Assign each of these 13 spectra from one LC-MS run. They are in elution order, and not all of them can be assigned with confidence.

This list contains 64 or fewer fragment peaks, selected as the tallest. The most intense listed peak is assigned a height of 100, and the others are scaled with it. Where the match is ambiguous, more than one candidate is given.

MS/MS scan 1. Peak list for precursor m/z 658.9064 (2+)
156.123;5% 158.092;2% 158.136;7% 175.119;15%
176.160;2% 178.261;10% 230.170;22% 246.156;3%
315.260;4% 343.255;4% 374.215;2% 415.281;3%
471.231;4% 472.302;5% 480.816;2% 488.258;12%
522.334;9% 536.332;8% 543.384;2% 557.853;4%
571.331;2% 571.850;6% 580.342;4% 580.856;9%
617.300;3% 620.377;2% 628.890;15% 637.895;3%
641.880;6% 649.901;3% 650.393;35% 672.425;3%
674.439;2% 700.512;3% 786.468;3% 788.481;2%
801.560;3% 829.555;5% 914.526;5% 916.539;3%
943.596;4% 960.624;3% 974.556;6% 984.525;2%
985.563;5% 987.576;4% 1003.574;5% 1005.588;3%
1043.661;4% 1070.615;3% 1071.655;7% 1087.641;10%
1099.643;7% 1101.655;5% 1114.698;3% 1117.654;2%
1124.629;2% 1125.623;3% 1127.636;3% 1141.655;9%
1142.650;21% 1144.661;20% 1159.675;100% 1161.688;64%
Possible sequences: {"(+229.16)-LK(+229.16)ENQAR": 0.99}
Modified residues: a TMT 6/10/11-plex tag on the N-terminus and a TMT 6/10/11-plex tag on K2
Backbone bonds with an ion: 6 of 6
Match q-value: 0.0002
Fragment ions:
175.119 y1
246.156 y2
374.215 y3
488.258 y4
617.300 y5
974.556 y6
343.255 b1
700.512 b2
829.555 b3
943.596 b4
472.302 b4(2+)
1071.655 b5
536.332 b5(2+)
571.850 b6(2+)
158.092 y1-NH3
471.231 y4-NH3
315.260 a1
801.560 a3
1043.661 a5
649.901 precursor-H2O(2+)
650.393 precursor-NH3(2+)
230.170 cleaved tag

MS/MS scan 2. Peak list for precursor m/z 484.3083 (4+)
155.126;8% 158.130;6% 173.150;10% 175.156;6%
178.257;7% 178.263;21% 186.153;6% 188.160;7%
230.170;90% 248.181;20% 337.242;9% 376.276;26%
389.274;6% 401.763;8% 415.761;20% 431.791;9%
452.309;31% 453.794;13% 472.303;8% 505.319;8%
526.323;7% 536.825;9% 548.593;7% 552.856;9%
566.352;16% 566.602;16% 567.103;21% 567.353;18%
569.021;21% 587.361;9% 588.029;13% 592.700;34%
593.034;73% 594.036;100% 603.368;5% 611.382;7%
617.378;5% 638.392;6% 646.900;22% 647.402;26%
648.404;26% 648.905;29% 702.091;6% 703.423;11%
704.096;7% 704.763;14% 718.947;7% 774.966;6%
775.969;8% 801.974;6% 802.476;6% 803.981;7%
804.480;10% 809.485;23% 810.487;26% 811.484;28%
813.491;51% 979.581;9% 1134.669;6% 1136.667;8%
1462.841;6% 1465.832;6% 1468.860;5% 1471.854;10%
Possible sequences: {"(+229.16)-NK(+229.16)ELEK(+229.16)EK(+229.16)": 0.90}
Modified residues: a TMT 6/10/11-plex tag on the N-terminus, a TMT 6/10/11-plex tag on K2, a TMT 6/10/11-plex tag on K6 and a TMT 6/10/11-plex tag on K8
Backbone bonds with an ion: 6 of 7
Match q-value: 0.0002
Fragment ions:
376.276 y1
505.319 y2
431.791 y3(2+)
552.856 y5(2+)
617.378 y6(2+)
415.761 b3(2+)
472.303 b4(2+)
536.825 b5(2+)
813.491 b3-NH3
230.170 cleaved tag

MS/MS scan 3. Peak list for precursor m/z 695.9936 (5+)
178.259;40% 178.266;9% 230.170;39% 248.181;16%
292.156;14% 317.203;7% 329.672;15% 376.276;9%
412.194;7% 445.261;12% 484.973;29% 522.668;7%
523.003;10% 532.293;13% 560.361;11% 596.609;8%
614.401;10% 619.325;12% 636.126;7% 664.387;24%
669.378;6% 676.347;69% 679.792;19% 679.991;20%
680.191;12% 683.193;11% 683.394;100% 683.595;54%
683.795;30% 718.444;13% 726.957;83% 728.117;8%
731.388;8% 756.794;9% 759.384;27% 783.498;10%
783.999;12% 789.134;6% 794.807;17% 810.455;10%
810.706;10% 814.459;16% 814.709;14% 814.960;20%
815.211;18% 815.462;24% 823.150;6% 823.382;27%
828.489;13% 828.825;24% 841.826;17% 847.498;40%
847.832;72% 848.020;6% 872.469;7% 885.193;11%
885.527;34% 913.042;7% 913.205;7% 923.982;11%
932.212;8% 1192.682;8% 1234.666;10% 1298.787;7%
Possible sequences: {"(+229.16)-SQSSGM(+15.99)LGTNSK(+229.16)EELPQGK(+229.16)PRPSK(+229.16)": 0.99}
Modified residues: a TMT 6/10/11-plex tag on the N-terminus, oxidation on M6, a TMT 6/10/11-plex tag on K12, a TMT 6/10/11-plex tag on K19 and a TMT 6/10/11-plex tag on K24
Backbone bonds with an ion: 16 of 23
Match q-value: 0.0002
Source protein: NADH dehydrogenase [ubiquinone] flavoprotein 3, mitochondrial (Ndufv3, G3HLE5)
Fragment ions:
376.276 y1
560.361 y3
614.401 y7(2+)
726.957 y9(2+)
484.973 y9(3+)
783.498 y10(2+)
522.668 y10(3+)
848.020 y11(2+)
756.794 y14(3+)
794.807 y15(3+)
828.489 y16(3+)
847.498 y17(3+)
885.193 y18(3+)
317.203 b1
445.261 b2
532.293 b3
619.325 b4
676.347 b5
823.382 b6
718.444 y9-NH3(2+)
759.384 b6-CH4SO
872.469 b7-CH4SO
683.193 precursor-CH4SO(5+)
230.170 cleaved tag
523.003 y10(3+) iso1
783.999 y10(2+) iso1
828.825 y16(3+) iso1
847.832 y17(3+) iso1

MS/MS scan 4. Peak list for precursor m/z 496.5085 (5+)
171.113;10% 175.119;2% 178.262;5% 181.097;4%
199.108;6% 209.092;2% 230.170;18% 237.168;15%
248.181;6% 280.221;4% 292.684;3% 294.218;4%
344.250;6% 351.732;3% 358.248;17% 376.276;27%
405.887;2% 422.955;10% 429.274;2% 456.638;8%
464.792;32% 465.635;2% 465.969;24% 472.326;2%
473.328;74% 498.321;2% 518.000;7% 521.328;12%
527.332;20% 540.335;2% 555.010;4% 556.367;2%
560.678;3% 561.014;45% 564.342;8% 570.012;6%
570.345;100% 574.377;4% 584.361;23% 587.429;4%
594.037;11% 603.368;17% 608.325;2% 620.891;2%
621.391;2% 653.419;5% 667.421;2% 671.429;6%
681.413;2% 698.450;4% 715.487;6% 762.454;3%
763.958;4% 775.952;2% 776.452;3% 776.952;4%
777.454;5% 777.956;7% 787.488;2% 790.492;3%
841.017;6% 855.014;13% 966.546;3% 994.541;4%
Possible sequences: {"(+229.16)-K(+229.16)QPPK(+229.16)EPSEVPTPK(+229.16)": 0.99}
Modified residues: a TMT 6/10/11-plex tag on the N-terminus, a TMT 6/10/11-plex tag on K1, a TMT 6/10/11-plex tag on K5 and a TMT 6/10/11-plex tag on K14
Backbone bonds with an ion: 11 of 13
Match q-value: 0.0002
Source protein: High mobility group protein HMG-I/HMG-Y (LOC100766946, A0A3L7I1G3)
Fragment ions:
376.276 y1
473.328 y2
237.168 y2(2+)
574.377 y3
671.429 y4
587.429 b1
294.218 b1(2+)
715.487 b2
358.248 b2(2+)
422.955 b5(3+)
698.450 b6(2+)
465.969 b6(3+)
498.321 b7(3+)
790.492 b8(2+)
527.332 b8(3+)
855.014 b9(2+)
570.345 b9(3+)
603.368 b10(3+)
556.367 y3-H2O
653.419 y4-H2O
776.952 y10-NH3(2+)
171.113 PT-CO internal
181.097 PT-H2O internal
199.108 PT internal
584.361 PK(+229.16)E internal
681.413 PPK(+229.16)E internal
230.170 cleaved tag
777.454 y10-NH3(2+) iso1
777.956 y10-NH3(2+) iso2

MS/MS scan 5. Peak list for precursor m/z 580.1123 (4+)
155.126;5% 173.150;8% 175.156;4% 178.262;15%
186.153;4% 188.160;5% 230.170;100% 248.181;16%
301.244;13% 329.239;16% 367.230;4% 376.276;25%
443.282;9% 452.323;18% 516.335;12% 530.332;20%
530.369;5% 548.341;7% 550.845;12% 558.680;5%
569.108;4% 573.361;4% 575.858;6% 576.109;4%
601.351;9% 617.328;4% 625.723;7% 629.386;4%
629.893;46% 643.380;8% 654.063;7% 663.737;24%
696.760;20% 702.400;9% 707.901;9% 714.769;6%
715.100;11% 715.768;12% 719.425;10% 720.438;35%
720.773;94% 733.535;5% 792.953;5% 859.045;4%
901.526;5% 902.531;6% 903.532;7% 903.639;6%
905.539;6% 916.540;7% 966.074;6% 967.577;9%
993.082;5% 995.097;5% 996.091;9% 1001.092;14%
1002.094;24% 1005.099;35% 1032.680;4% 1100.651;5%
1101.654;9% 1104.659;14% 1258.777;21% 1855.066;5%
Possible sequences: {"(+229.16)-VNSATK(+229.16)PEEGLK(+229.16)K(+229.16)": 0.99}
Modified residues: a TMT 6/10/11-plex tag on the N-terminus, a TMT 6/10/11-plex tag on K6, a TMT 6/10/11-plex tag on K12 and a TMT 6/10/11-plex tag on K13
Backbone bonds with an ion: 9 of 12
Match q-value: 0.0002
Fragment ions:
376.276 y1
733.535 y2
903.639 y4
452.323 y4(2+)
1032.680 y5
1258.777 y7
629.893 y7(2+)
859.045 y9(2+)
625.723 y11(3+)
995.097 y12(2+)
663.737 y12(3+)
329.239 b1
443.282 b2
601.351 b4
702.400 b5
530.332 b6(2+)
643.380 b8(2+)
707.901 b9(2+)
792.953 b11(2+)
301.244 a1
575.858 precursor-NH3(4+)
230.170 cleaved tag
576.109 precursor-NH3(4+) iso1

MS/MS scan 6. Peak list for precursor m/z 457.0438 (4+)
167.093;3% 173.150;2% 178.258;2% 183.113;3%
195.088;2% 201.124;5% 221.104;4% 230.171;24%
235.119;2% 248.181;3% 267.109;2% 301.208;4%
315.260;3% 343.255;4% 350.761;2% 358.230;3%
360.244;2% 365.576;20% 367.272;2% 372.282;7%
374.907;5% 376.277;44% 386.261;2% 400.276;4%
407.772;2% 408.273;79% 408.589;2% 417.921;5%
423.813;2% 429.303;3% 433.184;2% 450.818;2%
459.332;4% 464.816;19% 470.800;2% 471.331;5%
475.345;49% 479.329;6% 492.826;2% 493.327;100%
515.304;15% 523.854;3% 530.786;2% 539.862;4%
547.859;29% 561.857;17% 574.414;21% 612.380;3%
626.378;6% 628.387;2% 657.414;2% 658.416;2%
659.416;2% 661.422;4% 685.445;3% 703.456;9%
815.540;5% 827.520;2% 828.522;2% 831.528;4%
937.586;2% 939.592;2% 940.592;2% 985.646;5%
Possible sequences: {"(+229.16)-LK(+229.16)DIGHEVVK(+229.16)": 0.99}
Modified residues: a TMT 6/10/11-plex tag on the N-terminus, a TMT 6/10/11-plex tag on K2 and a TMT 6/10/11-plex tag on K10
Backbone bonds with an ion: 9 of 9
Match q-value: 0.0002
Fragment ions:
376.277 y1
475.345 y2
574.414 y3
703.456 y4
343.255 b1
350.761 b2(2+)
815.540 b3
408.273 b3(2+)
464.816 b4(2+)
985.646 b5
493.327 b5(2+)
561.857 b6(2+)
374.907 b6(3+)
626.378 b7(2+)
417.921 b7(3+)
685.445 y4-H2O
315.260 a1
167.093 GH-CO internal
195.088 GH internal
267.109 HE internal
230.171 cleaved tag

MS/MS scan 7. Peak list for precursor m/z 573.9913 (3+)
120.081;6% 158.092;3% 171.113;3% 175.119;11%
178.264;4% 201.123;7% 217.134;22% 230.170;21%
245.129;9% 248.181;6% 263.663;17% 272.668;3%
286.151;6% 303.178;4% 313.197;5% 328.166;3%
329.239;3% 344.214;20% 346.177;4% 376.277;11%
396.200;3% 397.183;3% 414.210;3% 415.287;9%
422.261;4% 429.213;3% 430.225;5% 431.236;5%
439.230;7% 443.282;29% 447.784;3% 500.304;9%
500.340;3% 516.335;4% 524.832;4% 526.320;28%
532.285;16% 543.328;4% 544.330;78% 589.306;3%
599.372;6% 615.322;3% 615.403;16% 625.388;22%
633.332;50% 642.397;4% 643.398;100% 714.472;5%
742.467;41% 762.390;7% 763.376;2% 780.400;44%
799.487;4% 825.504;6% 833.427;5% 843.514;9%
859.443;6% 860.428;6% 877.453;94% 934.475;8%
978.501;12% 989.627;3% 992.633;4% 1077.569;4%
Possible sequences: {"(+229.16)-NVTVVTPFTTQQR": 0.99}
Modified residues: a TMT 6/10/11-plex tag on the N-terminus
Backbone bonds with an ion: 12 of 12
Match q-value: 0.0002
Fragment ions:
175.119 y1
303.178 y2
431.236 y3
532.285 y4
633.332 y5
780.400 y6
877.453 y7
439.230 y7(2+)
978.501 y8
1077.569 y9
344.214 b1
443.282 b2
544.330 b3
643.398 b4
742.467 b5
843.514 b6
158.092 y1-NH3
286.151 y2-NH3
414.210 y3-NH3
615.322 y5-H2O
762.390 y6-H2O
763.376 y6-NH3
859.443 y7-H2O
860.428 y7-NH3
430.225 y7-H2O(2+)
526.320 b3-H2O
625.388 b4-H2O
825.504 b6-H2O
415.287 a2
516.335 a3
615.403 a4
714.472 a5
201.123 VT internal
217.134 PF-CO internal
245.129 PF internal
328.166 TPF-H2O internal
346.177 TPF internal
120.081 F immonium
230.170 cleaved tag

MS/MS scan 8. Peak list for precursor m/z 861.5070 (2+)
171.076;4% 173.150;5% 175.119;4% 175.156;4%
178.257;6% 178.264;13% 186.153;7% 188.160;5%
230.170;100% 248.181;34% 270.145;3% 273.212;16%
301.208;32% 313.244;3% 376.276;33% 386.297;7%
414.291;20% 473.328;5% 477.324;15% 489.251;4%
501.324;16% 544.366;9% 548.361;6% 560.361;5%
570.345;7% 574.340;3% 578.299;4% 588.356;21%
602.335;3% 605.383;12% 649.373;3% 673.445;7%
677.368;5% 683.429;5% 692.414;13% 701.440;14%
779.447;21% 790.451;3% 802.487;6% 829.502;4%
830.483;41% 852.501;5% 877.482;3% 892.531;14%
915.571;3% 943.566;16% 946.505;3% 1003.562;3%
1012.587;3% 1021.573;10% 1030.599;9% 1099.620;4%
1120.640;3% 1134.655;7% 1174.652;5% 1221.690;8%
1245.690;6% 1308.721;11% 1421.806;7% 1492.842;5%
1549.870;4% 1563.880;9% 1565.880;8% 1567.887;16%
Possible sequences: {"(+229.16)-ALSSLELSSGATK(+229.16)": 0.99}
Modified residues: a TMT 6/10/11-plex tag on the N-terminus and a TMT 6/10/11-plex tag on K13
Backbone bonds with an ion: 12 of 12
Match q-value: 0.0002
Fragment ions:
376.276 y1
477.324 y2
548.361 y3
605.383 y4
692.414 y5
779.447 y6
892.531 y7
1021.573 y8
1134.655 y9
1221.690 y10
1308.721 y11
1421.806 y12
301.208 b1
414.291 b2
501.324 b3
588.356 b4
701.440 b5
830.483 b6
943.566 b7
1030.599 b8
1174.652 b10
1245.690 b11
1003.562 y8-H2O
570.345 b4-H2O
683.429 b5-H2O
1012.587 b8-H2O
1099.620 b9-H2O
273.212 a1
386.297 a2
473.328 a3
560.361 a4
673.445 a5
802.487 a6
915.571 a7
852.501 precursor-H2O(2+)
230.170 cleaved tag

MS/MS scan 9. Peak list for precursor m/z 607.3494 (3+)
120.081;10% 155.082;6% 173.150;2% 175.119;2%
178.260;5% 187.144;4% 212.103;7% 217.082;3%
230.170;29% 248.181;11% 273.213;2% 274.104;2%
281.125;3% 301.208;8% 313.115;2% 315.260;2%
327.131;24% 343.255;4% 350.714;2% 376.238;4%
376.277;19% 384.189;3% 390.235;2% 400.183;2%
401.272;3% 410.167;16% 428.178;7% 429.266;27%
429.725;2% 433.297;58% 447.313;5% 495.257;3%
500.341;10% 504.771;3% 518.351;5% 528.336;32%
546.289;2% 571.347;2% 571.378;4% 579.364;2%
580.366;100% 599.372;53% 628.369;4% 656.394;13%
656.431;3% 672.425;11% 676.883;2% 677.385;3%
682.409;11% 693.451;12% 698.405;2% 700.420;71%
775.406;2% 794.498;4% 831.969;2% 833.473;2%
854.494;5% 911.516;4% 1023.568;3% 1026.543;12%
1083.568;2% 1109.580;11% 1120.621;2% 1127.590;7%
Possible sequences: {"(+229.16)-AQVATPGGDTIFGK(+229.16)": 0.99}
Modified residues: a TMT 6/10/11-plex tag on the N-terminus and a TMT 6/10/11-plex tag on K14
Backbone bonds with an ion: 13 of 13
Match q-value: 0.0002
Source protein: Histidine triad nucleotide binding protein 1 (Hint1, A0A8C2N0K0)
Fragment ions:
376.277 y1
433.297 y2
580.366 y3
693.451 y4
794.498 y5
1023.568 y8
1120.621 y9
301.208 b1
429.266 b2
528.336 b3
599.372 b4
700.420 b5
854.494 b7
911.516 b8
1026.543 b9
1127.590 b10
682.409 b5-H2O
1109.580 b10-H2O
273.213 a1
401.272 a2
500.341 a3
571.378 a4
672.425 a5
155.082 PG internal
212.103 PGG internal
217.082 DT internal
274.104 GDT internal
327.131 PGGD internal
428.178 PGGDT internal
120.081 F immonium
230.170 cleaved tag

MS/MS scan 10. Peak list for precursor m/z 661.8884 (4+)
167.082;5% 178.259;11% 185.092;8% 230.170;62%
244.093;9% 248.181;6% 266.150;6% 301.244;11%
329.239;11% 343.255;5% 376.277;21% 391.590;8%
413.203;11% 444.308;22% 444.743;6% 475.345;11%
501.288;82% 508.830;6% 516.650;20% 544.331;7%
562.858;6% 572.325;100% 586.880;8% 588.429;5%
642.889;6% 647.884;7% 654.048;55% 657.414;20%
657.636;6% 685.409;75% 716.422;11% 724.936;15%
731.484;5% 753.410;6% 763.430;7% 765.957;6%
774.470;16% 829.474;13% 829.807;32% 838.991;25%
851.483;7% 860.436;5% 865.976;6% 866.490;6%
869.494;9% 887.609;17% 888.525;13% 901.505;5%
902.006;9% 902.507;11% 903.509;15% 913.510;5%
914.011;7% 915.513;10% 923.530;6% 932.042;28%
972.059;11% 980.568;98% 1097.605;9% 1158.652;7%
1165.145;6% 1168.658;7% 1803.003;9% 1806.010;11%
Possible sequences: {"(+229.16)-VGDAIPSVEVFEREPGK(+229.16)K(+229.16)": 0.99}
Modified residues: a TMT 6/10/11-plex tag on the N-terminus, a TMT 6/10/11-plex tag on K17 and a TMT 6/10/11-plex tag on K18
Backbone bonds with an ion: 13 of 17
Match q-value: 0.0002
Source protein: Peroxiredoxin-5 (Prdx5, G3I887)
Fragment ions:
376.277 y1
887.609 y4
444.308 y4(2+)
508.830 y5(2+)
586.880 y6(2+)
391.590 y6(3+)
724.936 y8(2+)
774.470 y9(2+)
516.650 y9(3+)
838.991 y10(2+)
888.525 y11(2+)
932.042 y12(2+)
980.568 y13(2+)
654.048 y13(3+)
1158.652 y17(2+)
329.239 b1
501.288 b3
572.325 b4
685.409 b5
869.494 b7
1097.605 b9
642.889 y7-NH3(2+)
716.422 y8-NH3(2+)
765.957 y9-NH3(2+)
923.530 y12-NH3(2+)
972.059 y13-NH3(2+)
851.483 b7-H2O
301.244 a1
544.331 a4
657.414 a5
657.636 precursor-NH3(4+)
167.082 PS-H2O internal
185.092 PS internal
244.093 GDA internal
413.203 PSVE internal
230.170 cleaved tag

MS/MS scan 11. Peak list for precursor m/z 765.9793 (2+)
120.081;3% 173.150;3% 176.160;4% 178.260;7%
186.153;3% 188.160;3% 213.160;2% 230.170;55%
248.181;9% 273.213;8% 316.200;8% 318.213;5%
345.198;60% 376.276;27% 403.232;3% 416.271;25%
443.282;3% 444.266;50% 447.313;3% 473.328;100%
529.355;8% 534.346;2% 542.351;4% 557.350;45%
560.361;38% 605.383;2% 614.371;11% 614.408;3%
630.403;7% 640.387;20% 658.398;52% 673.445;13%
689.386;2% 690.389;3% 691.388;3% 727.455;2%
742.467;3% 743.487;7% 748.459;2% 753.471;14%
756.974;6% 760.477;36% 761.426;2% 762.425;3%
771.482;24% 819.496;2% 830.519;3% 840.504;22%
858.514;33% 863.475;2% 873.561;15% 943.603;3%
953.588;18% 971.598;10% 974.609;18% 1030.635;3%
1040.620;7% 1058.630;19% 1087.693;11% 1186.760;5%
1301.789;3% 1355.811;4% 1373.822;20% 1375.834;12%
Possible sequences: {"(+229.16)-VLESLSSIPK(+229.16)": 0.65, "(+229.16)-VLESSLISPK(+229.16)": 0.10}
Fragment ions (first sequence):
376.276 y1
473.328 y2
673.445 y4
760.477 y5
873.561 y6
658.398 b4
771.482 b5
858.514 b6
1058.630 b8
742.467 y5-H2O
640.387 b4-H2O
753.471 b5-H2O
840.504 b6-H2O
1040.620 b8-H2O
630.403 a4
743.487 a5
830.519 a6
1030.635 a8
756.974 precursor-H2O(2+)
230.170 cleaved tag

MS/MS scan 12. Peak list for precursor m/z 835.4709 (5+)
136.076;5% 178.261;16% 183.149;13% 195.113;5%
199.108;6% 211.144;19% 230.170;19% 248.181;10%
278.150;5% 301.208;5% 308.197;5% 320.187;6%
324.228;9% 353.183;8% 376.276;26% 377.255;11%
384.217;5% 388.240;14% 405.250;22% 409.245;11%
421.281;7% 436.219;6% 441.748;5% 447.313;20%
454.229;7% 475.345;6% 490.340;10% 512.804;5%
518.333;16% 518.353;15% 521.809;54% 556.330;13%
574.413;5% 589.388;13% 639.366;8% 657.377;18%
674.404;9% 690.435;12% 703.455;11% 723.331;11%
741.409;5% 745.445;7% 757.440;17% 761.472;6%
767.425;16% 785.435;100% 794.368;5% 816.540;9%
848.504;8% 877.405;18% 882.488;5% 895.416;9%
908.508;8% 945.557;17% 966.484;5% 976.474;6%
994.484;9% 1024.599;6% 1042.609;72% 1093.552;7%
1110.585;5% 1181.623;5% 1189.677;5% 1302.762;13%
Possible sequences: {"(+229.16)-ASPATQPPPLLPPSATGPDATVVGSAPTPLLPPSATAAAK(+229.16)": 0.90}
Modified residues: a TMT 6/10/11-plex tag on the N-terminus and a TMT 6/10/11-plex tag on K40
Backbone bonds with an ion: 17 of 39
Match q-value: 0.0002
Source protein: KH domain-containing, RNA-binding, signal transduction-associated protein 1 (Khdrbs1, G3H953)
Fragment ions:
376.276 y1
447.313 y2
518.353 y3
589.388 y4
690.435 y5
761.472 y6
848.504 y7
945.557 y8
1042.609 y9
521.809 y9(2+)
301.208 b1
388.240 b2
556.330 b4
657.377 b5
785.435 b6
882.488 b7
1189.677 b10
1302.762 b11
1024.599 y9-H2O
512.804 y9-H2O(2+)
639.366 b5-H2O
767.425 b6-H2O
757.440 a6
183.149 PL-CO internal
195.113 PP internal
199.108 PT internal
211.144 PL internal
308.197 PPL internal
324.228 PLL internal
353.183 PPSA internal
405.250 PPPL internal
409.245 PTPL internal
421.281 PPLL internal
454.229 PPSAT internal
518.333 PPPLL internal
230.170 cleaved tag

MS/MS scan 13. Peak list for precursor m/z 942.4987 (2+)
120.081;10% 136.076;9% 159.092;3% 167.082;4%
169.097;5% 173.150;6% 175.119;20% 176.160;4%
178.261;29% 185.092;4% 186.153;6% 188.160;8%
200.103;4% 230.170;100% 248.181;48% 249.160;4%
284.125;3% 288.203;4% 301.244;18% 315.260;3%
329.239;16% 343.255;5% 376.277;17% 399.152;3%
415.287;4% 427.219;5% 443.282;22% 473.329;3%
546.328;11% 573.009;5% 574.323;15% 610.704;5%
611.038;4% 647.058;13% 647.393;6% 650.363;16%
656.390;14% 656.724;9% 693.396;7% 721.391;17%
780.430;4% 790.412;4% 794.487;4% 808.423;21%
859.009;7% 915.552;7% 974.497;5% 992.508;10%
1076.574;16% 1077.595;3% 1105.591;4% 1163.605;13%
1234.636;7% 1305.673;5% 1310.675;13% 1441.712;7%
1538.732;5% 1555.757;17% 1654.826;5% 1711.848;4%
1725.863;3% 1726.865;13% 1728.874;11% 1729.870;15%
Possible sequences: {"(+229.16)-VNMFSPSLEAQYIR": 0.99}
Modified residues: a TMT 6/10/11-plex tag on the N-terminus
Backbone bonds with an ion: 11 of 13
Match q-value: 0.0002
Source protein: Lactadherin isoform X5 (Mfge8, A0A9J7JJT4)
Fragment ions:
175.119 y1
288.203 y2
650.363 y5
1076.574 y9
1163.605 y10
1310.675 y11
1441.712 y12
1555.757 y13
329.239 b1
443.282 b2
574.323 b3
721.391 b4
808.423 b5
992.508 b7
1105.591 b8
1234.636 b9
1305.673 b10
1538.732 y13-NH3
790.412 b5-H2O
974.497 b7-H2O
301.244 a1
415.287 a2
546.328 a3
693.396 a4
780.430 a5
1077.595 a8
167.082 SP-H2O internal
185.092 SP internal
200.103 AQ internal
427.219 PSLE internal
120.081 F immonium
136.076 Y immonium
230.170 cleaved tag

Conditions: Sample origin: Cricetulus griseus. Recorded for this sample: tmt channels: CHO-K1-IgG cells, CHL-YN-IgG cells, lung tissue (triplicates); fraction: 12. Proteins were subjected to digestion with trypsin. Acquired on Orbitrap Fusion Lumos with HCD.